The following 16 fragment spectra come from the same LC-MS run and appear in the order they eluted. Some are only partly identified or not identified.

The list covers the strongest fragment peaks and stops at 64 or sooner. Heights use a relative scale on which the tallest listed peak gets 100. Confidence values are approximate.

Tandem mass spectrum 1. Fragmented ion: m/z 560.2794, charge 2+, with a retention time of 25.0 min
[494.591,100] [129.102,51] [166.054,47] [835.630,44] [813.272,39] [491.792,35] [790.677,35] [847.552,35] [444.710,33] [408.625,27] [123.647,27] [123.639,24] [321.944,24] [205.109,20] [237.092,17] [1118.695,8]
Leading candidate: unidentified
Observed mass: 1118.544 Da

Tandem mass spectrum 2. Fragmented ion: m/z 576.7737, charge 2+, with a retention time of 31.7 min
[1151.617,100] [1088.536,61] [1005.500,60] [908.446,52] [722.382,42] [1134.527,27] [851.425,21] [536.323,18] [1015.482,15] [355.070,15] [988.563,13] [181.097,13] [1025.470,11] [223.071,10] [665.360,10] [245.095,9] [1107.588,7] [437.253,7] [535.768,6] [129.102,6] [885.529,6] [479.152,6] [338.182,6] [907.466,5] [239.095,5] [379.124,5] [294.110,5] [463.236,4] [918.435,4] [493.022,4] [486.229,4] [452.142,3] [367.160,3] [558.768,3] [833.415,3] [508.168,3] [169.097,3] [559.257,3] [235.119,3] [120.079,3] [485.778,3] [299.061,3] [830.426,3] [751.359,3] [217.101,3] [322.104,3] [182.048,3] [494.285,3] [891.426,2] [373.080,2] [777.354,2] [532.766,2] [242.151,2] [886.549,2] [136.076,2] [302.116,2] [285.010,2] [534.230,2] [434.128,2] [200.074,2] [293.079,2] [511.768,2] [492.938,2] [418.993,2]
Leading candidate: M(ox)PGEGEVVRY (near certain)
Calculated mass: 1151.5281 Da
Bonds covered: 9 of 9
Observed mass: 1151.533 Da
Labelled peaks:
| m/z | ion |
|---|---|
| 338.182 | y2 |
| 437.253 | y3 |
| 536.323 | y4 |
| 665.360 | y5 |
| 722.382 | y6 |
| 851.425 | y7 |
| 908.446 | y8 |
| 1005.500 | y9 |
| 245.095 | b2 |
| 302.116 | b3 |
| 486.229 | b9++ |
| 833.415 | y7-H2O |
| 891.426 | y8-NH3 |
| 181.097 | b2-CH4SO |
| 367.160 | b4-CH4SO |
| 751.359 | b8-CH4SO |
| 907.466 | b9-CH4SO |
| 217.101 | a2 |
| 136.076 | imm. Y |

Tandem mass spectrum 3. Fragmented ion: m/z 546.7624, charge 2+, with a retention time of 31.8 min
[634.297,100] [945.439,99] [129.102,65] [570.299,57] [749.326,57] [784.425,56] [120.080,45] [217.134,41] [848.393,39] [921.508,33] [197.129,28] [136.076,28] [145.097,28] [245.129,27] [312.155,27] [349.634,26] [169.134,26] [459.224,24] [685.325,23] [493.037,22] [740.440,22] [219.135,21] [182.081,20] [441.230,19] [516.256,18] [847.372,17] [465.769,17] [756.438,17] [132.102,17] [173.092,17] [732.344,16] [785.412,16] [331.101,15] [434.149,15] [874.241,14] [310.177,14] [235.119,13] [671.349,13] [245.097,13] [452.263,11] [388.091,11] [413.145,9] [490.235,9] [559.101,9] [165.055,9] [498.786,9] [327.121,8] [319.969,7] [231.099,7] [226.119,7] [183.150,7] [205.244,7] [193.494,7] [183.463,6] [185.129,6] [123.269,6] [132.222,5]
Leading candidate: FPVDPQRM(ox)S (very likely)
Calculated mass: 1091.5070 Da
Bonds covered: 4 of 8
Observed mass: 1091.510 Da
Labelled peaks:
| m/z | ion |
|---|---|
| 634.297 | y5 |
| 749.326 | y6 |
| 848.393 | y7 |
| 945.439 | y8 |
| 245.129 | b2 |
| 459.224 | b4 |
| 570.299 | y5-CH4SO |
| 685.325 | y6-CH4SO |
| 217.134 | a2 |
| 312.155 | int(PVD) |
| 120.080 | imm. F |

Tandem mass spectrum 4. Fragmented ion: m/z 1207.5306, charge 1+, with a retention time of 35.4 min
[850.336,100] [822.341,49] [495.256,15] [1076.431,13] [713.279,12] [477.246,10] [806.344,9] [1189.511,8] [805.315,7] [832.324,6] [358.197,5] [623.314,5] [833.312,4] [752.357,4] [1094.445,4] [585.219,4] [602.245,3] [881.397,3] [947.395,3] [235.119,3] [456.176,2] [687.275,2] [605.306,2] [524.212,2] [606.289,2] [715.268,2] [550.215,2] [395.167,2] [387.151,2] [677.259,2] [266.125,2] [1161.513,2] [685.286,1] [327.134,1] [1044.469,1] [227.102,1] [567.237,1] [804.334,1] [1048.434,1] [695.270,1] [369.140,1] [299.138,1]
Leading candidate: YYEEQHPEL (near certain)
Calculated mass: 1206.5193 Da
Bonds covered: 8 of 8
Observed mass: 1206.523 Da
Labelled peaks:
| m/z | ion |
|---|---|
| 358.197 | y3 |
| 495.256 | y4 |
| 623.314 | y5 |
| 752.357 | y6 |
| 881.397 | y7 |
| 1044.469 | y8 |
| 327.134 | b2 |
| 456.176 | b3 |
| 585.219 | b4 |
| 713.279 | b5 |
| 850.336 | b6 |
| 947.395 | b7 |
| 1076.431 | b8 |
| 477.246 | y4-H2O |
| 605.306 | y5-H2O |
| 606.289 | y5-NH3 |
| 695.270 | b5-H2O |
| 832.324 | b6-H2O |
| 833.312 | b6-NH3 |
| 299.138 | a2 |
| 685.286 | a5 |
| 822.341 | a6 |
| 1048.434 | a8 |
| 1189.511 | parent-H2O |
| 227.102 | int(PE) |
| 235.119 | int(HP) |
| 266.125 | int(QH) |
| 369.140 | int(EEQ-H2O) |
| 387.151 | int(EEQ) |
| 395.167 | int(EQH) |
| 524.212 | int(EEQH) |
| 550.215 | int(YEEQ) |

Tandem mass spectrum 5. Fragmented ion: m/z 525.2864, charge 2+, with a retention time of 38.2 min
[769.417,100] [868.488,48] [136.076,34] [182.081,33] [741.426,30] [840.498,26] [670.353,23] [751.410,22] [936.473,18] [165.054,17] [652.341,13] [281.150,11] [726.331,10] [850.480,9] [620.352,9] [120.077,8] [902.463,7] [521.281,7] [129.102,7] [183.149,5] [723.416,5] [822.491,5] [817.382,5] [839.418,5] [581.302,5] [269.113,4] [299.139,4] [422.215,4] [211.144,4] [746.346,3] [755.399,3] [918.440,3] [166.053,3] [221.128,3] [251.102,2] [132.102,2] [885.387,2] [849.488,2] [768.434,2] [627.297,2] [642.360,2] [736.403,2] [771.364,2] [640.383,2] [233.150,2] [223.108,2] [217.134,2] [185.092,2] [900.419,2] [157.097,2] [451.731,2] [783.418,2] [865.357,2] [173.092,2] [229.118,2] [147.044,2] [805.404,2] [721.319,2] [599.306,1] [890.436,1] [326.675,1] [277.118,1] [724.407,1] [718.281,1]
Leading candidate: EAIREAVVY (near certain)
Calculated mass: 1048.5553 Da
Bonds covered: 6 of 8
Observed mass: 1048.558 Da
Labelled peaks:
| m/z | ion |
|---|---|
| 182.081 | y1 |
| 281.150 | y2 |
| 736.403 | y6 |
| 849.488 | y7 |
| 599.306 | b5 |
| 670.353 | b6 |
| 769.417 | b7 |
| 868.488 | b8 |
| 581.302 | b5-H2O |
| 652.341 | b6-H2O |
| 326.675 | b6-H2O++ |
| 751.410 | b7-H2O |
| 850.480 | b8-H2O |
| 173.092 | a2 |
| 642.360 | a6 |
| 741.426 | a7 |
| 840.498 | a8 |
| 136.076 | imm. Y |
Further peaks fit a co-eluting peptide: FPDRTEATI [z=2] - y1 132.102, y2 233.150, b6 746.346, y7 805.404, b7 817.382, y8 902.463

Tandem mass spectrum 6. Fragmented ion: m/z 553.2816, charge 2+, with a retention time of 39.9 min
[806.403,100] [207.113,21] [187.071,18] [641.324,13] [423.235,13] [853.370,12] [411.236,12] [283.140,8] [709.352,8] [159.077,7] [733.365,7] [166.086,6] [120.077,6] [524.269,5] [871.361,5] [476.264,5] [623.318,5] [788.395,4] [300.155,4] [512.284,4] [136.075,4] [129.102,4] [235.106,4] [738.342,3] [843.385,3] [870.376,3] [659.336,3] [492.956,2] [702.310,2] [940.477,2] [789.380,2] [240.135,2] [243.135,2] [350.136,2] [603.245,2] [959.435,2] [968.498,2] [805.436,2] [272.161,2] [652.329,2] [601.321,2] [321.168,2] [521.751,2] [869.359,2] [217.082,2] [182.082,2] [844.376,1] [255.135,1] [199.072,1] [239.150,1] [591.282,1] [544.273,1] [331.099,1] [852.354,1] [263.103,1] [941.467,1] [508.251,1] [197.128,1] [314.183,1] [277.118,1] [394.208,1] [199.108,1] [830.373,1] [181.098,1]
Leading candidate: DALPGQKTEF (near certain)
Calculated mass: 1104.5451 Da
Bonds covered: 6 of 9
Observed mass: 1104.549 Da
Labelled peaks:
| m/z | ion |
|---|---|
| 166.086 | y1 |
| 524.269 | y4 |
| 652.329 | y5 |
| 709.352 | y6 |
| 806.403 | y7 |
| 187.071 | b2 |
| 300.155 | b3 |
| 940.477 | b9 |
| 277.118 | y2-H2O |
| 788.395 | y7-H2O |
| 789.380 | y7-NH3 |
| 159.077 | a2 |
| 272.161 | a3 |
| 544.273 | parent-H2O++ |
| 283.140 | int(PGQ) |
| 314.183 | int(GQK) |
| 411.236 | int(PGQK) |
| 512.284 | int(PGQKT) |
| 641.324 | int(PGQKTE) |

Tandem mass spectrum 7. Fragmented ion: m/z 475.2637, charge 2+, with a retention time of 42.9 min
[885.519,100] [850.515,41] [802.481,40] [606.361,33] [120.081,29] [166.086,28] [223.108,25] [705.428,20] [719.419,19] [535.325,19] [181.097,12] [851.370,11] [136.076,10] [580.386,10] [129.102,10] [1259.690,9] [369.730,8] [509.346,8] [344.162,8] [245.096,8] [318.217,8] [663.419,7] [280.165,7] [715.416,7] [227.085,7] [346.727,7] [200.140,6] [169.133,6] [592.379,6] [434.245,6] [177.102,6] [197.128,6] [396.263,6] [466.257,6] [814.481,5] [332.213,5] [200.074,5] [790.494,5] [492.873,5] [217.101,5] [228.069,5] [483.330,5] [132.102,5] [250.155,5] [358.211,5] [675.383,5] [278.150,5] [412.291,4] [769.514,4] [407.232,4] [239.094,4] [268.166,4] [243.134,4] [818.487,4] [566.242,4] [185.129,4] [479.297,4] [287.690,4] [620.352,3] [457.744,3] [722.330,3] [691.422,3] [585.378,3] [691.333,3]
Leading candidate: M(ox)PVAKLAGF (near certain)
Calculated mass: 948.5103 Da
Bonds covered: 7 of 8
Observed mass: 948.513 Da
Labelled peaks:
| m/z | ion |
|---|---|
| 166.086 | y1 |
| 223.108 | y2 |
| 407.232 | y4 |
| 535.325 | y5 |
| 268.166 | y5++ |
| 606.361 | y6 |
| 705.428 | y7 |
| 802.481 | y8 |
| 245.096 | b2 |
| 344.162 | b3 |
| 181.097 | b2-CH4SO |
| 227.085 | b2-H2O |
| 280.165 | b3-CH4SO |
| 479.297 | b5-CH4SO |
| 592.379 | b6-CH4SO |
| 663.419 | b7-CH4SO |
| 217.101 | a2 |
| 466.257 | parent-H2O++ |
| 396.263 | int(PVAK) |
| 412.291 | int(VAKL) |
| 509.346 | int(PVAKL) |
| 120.081 | imm. F |

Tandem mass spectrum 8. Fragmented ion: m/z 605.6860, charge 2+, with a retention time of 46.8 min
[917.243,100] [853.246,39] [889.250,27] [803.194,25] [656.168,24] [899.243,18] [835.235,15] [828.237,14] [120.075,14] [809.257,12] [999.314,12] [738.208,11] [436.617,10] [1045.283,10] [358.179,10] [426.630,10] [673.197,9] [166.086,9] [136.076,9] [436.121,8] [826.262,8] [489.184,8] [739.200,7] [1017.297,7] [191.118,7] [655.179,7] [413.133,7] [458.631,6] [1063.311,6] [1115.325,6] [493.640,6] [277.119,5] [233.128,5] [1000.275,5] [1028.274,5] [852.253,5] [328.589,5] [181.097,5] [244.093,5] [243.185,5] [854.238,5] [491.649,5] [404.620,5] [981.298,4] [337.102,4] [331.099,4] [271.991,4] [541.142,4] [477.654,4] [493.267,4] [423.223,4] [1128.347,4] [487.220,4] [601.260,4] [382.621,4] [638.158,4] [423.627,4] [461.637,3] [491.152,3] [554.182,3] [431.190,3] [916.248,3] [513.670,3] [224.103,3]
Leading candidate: no peptide assigned
Observed mass: 1209.357 Da

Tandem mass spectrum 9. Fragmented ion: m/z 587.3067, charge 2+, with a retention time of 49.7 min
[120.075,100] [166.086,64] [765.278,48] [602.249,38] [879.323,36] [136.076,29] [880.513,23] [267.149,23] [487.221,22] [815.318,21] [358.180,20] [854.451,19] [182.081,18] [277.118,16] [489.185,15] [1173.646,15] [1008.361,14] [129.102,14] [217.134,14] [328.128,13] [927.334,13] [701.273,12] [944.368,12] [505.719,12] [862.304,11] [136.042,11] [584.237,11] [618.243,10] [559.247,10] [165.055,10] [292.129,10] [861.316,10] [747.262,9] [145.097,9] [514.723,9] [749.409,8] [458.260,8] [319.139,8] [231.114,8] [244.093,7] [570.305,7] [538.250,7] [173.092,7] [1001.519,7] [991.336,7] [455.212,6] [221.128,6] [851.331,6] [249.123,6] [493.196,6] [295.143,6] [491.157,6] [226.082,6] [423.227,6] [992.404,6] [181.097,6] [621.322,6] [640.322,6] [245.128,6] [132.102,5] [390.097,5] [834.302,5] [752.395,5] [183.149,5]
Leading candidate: TAFTLAHIHY (very likely)
Calculated mass: 1172.5978 Da
Bonds covered: 5 of 9
Observed mass: 1172.599 Da
Labelled peaks:
| m/z | ion |
|---|---|
| 182.081 | y1 |
| 319.139 | y2 |
| 640.322 | y5 |
| 854.451 | y7 |
| 1001.519 | y8 |
| 173.092 | b2 |
| 145.097 | a2 |
| 136.076 | imm. Y |

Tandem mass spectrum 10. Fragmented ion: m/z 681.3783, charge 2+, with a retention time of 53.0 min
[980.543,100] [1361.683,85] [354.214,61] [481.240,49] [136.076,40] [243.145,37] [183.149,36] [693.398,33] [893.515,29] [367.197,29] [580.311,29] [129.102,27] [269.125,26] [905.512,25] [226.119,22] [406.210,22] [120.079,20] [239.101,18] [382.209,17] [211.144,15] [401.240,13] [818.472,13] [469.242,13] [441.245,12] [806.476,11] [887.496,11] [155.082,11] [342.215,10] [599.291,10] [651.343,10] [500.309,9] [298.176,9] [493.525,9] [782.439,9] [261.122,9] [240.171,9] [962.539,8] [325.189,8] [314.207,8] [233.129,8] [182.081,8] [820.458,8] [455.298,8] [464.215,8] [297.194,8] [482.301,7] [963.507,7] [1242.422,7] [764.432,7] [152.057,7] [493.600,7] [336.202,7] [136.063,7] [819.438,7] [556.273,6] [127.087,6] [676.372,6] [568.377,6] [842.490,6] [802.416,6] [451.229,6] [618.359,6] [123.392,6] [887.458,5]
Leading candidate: GGGPISSILVNKYG (near certain)
Calculated mass: 1360.7351 Da
Bonds covered: 9 of 13
Observed mass: 1360.742 Da
Labelled peaks:
| m/z | ion |
|---|---|
| 239.101 | y2 |
| 367.197 | y3 |
| 481.240 | y4 |
| 580.311 | y5 |
| 693.398 | y6 |
| 806.476 | y7 |
| 893.515 | y8 |
| 980.543 | y9 |
| 269.125 | b4 |
| 382.209 | b5 |
| 469.242 | b6 |
| 556.273 | b7 |
| 782.439 | b9 |
| 464.215 | y4-NH3 |
| 676.372 | y6-NH3 |
| 962.539 | y9-H2O |
| 963.507 | y9-NH3 |
| 451.229 | b6-H2O |
| 651.343 | b8-H2O |
| 764.432 | b9-H2O |
| 354.214 | a5 |
| 441.245 | a6 |
| 127.087 | int(GP-CO) |
| 155.082 | int(GP) |
| 183.149 | int(PI-CO) |
| 211.144 | int(PI) |
| 243.145 | int(NK) |
| 298.176 | int(PIS) |
| 314.207 | int(SIL) |
| 325.189 | int(GGPI) |
| 342.215 | int(VNK) |
| 401.240 | int(ISSI) |
| 406.210 | int(NKY) |
| 455.298 | int(LVNK) |
| 136.076 | imm. Y |

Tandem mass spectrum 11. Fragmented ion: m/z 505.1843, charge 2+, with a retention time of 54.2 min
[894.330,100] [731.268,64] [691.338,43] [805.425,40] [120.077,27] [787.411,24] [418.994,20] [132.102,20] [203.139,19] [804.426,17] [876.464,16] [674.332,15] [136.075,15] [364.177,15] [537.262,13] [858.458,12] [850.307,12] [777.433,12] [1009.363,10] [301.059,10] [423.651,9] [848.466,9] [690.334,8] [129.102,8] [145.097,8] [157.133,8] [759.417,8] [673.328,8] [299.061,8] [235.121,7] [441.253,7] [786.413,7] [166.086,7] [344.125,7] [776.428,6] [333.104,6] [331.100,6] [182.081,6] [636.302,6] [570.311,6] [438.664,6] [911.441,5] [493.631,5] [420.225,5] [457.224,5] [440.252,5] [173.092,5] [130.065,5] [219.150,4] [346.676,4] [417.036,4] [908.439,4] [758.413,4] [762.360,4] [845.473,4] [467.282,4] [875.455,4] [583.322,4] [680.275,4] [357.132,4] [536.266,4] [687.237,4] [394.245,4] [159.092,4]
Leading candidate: unassigned
Observed mass: 1008.354 Da

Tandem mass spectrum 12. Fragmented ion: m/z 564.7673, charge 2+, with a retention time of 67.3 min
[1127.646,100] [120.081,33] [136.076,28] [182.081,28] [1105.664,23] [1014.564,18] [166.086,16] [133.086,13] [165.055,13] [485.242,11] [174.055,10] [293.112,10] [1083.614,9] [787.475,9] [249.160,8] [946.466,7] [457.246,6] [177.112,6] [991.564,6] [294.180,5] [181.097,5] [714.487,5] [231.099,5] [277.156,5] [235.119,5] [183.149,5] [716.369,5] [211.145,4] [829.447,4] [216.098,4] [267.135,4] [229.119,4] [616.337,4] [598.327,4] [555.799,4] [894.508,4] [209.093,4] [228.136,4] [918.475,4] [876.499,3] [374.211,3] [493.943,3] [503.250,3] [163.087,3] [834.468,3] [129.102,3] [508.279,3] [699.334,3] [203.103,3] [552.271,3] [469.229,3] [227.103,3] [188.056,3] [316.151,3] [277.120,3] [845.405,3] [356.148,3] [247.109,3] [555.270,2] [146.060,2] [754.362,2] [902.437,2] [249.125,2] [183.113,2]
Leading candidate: unknown
Observed mass: 1127.520 Da

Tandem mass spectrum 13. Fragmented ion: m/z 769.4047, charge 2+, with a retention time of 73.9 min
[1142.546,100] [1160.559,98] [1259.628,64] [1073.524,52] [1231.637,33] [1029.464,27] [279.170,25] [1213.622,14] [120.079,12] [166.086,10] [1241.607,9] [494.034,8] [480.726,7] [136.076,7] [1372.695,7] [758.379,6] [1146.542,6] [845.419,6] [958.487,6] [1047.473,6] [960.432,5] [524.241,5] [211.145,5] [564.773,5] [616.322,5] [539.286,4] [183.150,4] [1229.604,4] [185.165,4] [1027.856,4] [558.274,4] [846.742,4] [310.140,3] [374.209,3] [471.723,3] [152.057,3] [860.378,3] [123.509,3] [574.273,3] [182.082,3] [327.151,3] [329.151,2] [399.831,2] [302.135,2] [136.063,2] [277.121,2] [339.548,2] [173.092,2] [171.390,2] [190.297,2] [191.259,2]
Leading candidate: LPFREDSLDSVLF (near certain)
Calculated mass: 1536.7824 Da
Bonds covered: 8 of 12
Observed mass: 1536.795 Da
Labelled peaks:
| m/z | ion |
|---|---|
| 166.086 | y1 |
| 279.170 | y2 |
| 211.145 | b2 |
| 758.379 | b6 |
| 845.419 | b7 |
| 958.487 | b8 |
| 1073.524 | b9 |
| 1160.559 | b10 |
| 1259.628 | b11 |
| 1372.695 | b12 |
| 1142.546 | b10-H2O |
| 1241.607 | b11-H2O |
| 183.150 | a2 |
| 1231.637 | a11 |
| 302.135 | int(DSV) |
| 120.079 | imm. F |

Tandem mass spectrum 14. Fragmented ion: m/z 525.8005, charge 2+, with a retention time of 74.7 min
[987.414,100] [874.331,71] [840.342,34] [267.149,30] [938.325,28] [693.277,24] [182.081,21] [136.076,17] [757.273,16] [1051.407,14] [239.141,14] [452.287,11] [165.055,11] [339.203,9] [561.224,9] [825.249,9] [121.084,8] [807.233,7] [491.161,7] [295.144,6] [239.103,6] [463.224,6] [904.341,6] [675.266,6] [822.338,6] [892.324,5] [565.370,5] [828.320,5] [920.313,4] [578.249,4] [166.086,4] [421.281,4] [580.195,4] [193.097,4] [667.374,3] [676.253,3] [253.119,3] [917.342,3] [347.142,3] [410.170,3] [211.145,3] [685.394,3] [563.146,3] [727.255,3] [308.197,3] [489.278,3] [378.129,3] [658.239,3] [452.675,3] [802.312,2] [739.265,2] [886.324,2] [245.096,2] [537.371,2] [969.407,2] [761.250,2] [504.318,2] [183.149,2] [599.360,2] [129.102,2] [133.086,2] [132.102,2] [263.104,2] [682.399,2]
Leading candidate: YPPLITIAY (very likely)
Calculated mass: 1049.5797 Da
Bonds covered: 3 of 8
Observed mass: 1049.586 Da
Labelled peaks:
| m/z | ion |
|---|---|
| 182.081 | y1 |
| 253.119 | y2 |
| 685.394 | b6 |
| 667.374 | b6-H2O |
| 136.076 | imm. Y |

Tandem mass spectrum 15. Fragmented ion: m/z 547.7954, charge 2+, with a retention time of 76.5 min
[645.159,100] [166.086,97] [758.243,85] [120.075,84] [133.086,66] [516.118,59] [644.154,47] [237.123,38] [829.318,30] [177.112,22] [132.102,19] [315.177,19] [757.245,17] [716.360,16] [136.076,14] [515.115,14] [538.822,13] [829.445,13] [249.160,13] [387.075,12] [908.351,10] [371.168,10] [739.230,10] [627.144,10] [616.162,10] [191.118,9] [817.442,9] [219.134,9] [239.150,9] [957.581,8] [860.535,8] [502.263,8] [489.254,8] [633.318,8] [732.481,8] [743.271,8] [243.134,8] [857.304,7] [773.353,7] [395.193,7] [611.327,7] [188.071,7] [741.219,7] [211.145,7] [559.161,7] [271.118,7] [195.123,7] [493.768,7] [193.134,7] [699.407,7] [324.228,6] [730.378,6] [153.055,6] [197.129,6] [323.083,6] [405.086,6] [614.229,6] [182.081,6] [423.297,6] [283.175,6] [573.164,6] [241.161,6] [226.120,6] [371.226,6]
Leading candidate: VPILFEETF (very likely)
Calculated mass: 1093.5696 Da
Bonds covered: 4 of 8
Observed mass: 1093.576 Da
Labelled peaks:
| m/z | ion |
|---|---|
| 166.086 | y1 |
| 197.129 | b2 |
| 423.297 | b4 |
| 699.407 | b6 |

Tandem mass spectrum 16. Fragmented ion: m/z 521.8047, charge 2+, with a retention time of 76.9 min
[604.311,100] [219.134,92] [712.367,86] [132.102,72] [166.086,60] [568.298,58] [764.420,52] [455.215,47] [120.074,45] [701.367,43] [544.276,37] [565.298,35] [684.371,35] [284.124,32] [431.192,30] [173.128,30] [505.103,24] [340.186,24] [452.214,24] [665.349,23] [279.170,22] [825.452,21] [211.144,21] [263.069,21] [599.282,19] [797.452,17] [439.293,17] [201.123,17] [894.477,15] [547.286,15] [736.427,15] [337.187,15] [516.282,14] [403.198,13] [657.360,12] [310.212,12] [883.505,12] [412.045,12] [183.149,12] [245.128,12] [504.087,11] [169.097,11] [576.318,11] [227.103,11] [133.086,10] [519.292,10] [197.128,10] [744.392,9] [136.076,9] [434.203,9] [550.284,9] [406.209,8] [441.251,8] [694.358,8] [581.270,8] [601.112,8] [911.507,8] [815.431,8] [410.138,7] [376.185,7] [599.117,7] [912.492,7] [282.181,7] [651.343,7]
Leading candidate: YPFPVPPLL (likely)
Observed mass: 1041.595 Da
Labelled peaks:
| m/z | ion |
|---|---|
| 132.102 | y1 |
| 439.293 | y4 |
| 604.311 | b5 |
| 701.367 | b6 |
| 911.507 | b8 |
| 576.318 | a5 |
| 883.505 | a8 |
| 136.076 | imm. Y |

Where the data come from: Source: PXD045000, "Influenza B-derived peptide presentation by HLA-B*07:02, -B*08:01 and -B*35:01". Taxon: Homo sapiens. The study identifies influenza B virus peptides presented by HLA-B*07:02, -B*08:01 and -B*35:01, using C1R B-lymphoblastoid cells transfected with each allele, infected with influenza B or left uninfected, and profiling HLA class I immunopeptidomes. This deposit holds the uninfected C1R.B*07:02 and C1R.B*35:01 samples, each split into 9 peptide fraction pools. The sample: strain: C1R.B*35:01; material: B-lymphoblastoid cells; genotype: transfected with HLA-B*35:01; treatment: uninfected; extract: HLA class I peptides immunopurified with W6/32 antibody; fraction: pool 4. The spectra come from peptides that were not subjected to protease digestion. Spectra from Q Exactive.